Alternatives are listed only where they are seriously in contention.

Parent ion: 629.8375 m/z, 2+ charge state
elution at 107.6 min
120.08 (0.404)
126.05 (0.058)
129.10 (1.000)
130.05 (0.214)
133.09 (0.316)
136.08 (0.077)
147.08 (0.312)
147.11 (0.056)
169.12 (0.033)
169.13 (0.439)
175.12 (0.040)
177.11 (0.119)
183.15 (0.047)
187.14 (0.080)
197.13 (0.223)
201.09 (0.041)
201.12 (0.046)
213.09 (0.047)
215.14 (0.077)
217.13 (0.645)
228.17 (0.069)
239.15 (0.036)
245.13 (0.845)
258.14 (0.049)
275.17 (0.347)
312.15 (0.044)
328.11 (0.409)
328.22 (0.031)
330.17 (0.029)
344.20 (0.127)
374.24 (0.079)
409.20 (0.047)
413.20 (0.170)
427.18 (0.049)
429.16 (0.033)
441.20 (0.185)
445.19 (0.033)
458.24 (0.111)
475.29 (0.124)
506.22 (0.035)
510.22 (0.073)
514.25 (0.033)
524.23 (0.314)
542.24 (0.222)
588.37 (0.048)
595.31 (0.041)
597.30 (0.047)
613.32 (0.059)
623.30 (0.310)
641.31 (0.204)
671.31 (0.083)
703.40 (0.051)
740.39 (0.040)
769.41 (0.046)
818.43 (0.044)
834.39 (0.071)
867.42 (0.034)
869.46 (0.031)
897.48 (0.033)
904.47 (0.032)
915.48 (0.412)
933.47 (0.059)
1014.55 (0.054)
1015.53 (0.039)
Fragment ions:
120.08	imm F
130.05	y_1-NH3
147.08	y_1
169.13	PV-CO internal
187.14	IT-CO internal
197.13	PV internal
201.12	TV internal
213.09	PD internal
215.14	IT internal
217.13	a_2
228.17	VK internal
245.13	b_2
258.14	y_2-NH3
275.17	y_2
312.15	VPD internal
328.11	PDD internal
330.17	DIT internal
344.20	b_3
374.24	y_3
427.18	VPDD internal
441.20	PDDI internal
445.19	DDIT internal
458.24	y_8²⁺
475.29	y_4
524.23	PVPDD internal
542.24	PDDIT internal
588.37	y_5
641.31	PDDITV internal
671.31	b_6
703.40	y_6
818.43	y_7
867.42	b_8-H2O
915.48	y_8
1014.55	y_9
Top candidate: FPVPDDITVKQ
Match confidence: 0.99
Next best: -
PTMs: none; Formula: C58H91N13O18; Precursor mass error: -0.0 ppm; Explained intensity: 68%; Bonds covered: 9 of 10; Precursor neutral mass: 1257.660 Da; Termini: one end was not made by the enzyme

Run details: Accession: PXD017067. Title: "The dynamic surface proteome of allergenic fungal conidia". Sample conditions: strain: CEA10; material: resting conidia. Cleaved with trypsin. The mass spectrometer was Q Exactive.